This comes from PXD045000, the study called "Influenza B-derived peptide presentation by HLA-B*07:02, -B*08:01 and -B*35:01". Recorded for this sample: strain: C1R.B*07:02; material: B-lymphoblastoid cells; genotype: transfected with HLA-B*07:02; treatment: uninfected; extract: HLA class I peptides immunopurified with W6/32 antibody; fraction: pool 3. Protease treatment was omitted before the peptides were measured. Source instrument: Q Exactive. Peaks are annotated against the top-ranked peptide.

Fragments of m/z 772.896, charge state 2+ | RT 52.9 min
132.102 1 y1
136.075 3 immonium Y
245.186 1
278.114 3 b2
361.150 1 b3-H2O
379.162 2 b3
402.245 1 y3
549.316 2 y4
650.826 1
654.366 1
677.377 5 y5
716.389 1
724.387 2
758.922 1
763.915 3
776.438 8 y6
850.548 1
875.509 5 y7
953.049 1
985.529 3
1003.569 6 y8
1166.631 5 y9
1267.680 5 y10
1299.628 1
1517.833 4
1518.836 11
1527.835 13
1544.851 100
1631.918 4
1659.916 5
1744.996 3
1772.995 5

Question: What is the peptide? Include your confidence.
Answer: YNTYQVVQFNRL
Certainty: 0.99